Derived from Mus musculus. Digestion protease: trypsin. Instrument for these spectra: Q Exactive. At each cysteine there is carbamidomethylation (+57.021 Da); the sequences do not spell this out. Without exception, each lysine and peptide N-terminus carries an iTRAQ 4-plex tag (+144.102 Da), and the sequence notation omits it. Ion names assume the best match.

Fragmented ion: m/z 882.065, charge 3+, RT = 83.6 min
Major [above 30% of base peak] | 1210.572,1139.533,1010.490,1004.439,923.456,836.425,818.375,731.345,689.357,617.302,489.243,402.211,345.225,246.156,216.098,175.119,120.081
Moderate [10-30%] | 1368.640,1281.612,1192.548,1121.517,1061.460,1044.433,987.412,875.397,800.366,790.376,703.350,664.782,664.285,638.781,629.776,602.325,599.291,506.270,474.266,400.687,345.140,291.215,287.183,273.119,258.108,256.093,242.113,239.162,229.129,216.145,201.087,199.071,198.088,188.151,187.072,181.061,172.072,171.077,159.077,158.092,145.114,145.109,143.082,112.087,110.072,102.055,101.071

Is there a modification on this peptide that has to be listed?
No, nothing to report.

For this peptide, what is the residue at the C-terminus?
Residue: arginine (R).

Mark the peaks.
  175.119 y1
  246.156 y2
  345.225 y3
  474.266 y4
  602.325 y5
  689.357 y6
  836.425 y7
  923.456 y8
  1010.490 y9
  1139.533 y10
  1210.572 y11
  1281.612 y12
  1368.640 y13
  216.145 b1
  287.183 b2
  402.211 b3
  489.243 b4
  617.302 b5
  731.345 b6
  818.375 b7
  875.397 b8
  1004.439 b9
  1061.460 b10
  158.092 y1-17
  229.129 y2-17
  1121.517 y10-18
  599.291 b5-18
  800.366 b7-18
  987.412 b9-17
  1044.433 b10-17
  188.151 a1
  703.350 a6
  790.376 a7
  143.082 int(AA)
  159.077 int(SA)
  172.072 int(GN)
  187.072 int(AD)
  198.088 int(SQ-18)
  201.087 int(AE)
  216.098 int(SQ)
  258.108 int(QE)
  273.119 int(GNT)
  345.140 int(SQE)
  101.071 imm(Q)
  102.055 imm(E)
  112.087 imm(R-17)
  120.081 imm(F)
  145.109 whole tag

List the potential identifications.
  AADSQNSGEGNTSAAESSFSQEVAR, probability 0.99

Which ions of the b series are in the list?
b1, b2, b3, b4, b5, b6, b7, b8, b9 and b10.

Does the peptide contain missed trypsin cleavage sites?
None.

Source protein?
Nucleoprotein TPR (Tpr, F6ZDS4), residues 2099 to 2123.